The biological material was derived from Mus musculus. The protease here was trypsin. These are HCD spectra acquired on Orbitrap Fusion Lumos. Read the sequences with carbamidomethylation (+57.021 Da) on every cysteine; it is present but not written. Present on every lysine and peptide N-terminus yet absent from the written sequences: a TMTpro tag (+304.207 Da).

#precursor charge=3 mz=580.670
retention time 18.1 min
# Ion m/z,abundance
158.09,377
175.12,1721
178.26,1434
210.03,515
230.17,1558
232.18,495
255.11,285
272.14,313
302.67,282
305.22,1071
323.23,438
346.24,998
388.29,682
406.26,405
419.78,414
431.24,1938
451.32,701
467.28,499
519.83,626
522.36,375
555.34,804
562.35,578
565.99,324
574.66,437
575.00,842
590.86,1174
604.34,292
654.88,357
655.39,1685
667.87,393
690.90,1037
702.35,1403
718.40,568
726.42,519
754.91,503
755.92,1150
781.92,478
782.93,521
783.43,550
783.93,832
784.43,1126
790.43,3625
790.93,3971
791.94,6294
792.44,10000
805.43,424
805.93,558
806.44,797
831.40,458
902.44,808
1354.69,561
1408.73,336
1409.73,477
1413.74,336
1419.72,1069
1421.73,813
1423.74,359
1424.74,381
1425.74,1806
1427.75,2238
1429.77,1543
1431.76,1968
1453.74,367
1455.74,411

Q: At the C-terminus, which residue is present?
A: Arginine [R].

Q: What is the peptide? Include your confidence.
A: TKAEAAEAANR, probability 99%

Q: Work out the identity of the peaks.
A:
* 175.12 = y1
* 431.24 = y4
* 702.35 = y7
* 831.40 = y8
* 902.44 = y9
* 667.87 = y10 2+
* 406.26 = b1
* 419.78 = b2 2+
* 519.83 = b4 2+
* 555.34 = b5 2+
* 590.86 = b6 2+
* 655.39 = b7 2+
* 690.90 = b8 2+
* 726.42 = b9 2+
* 158.09 = y1-NH3
* 272.14 = y2-NH3
* 574.66 = parent-H2O 3+
* 575.00 = parent-NH3 3+
* 305.22 = cleaved tag

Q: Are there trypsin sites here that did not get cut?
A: Missed sites: 1, after K2.

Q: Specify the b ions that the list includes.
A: b1, b2, b4, b5, b6, b7, b8 and b9.

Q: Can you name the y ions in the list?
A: y1, y4, y7, y8, y9 and y10.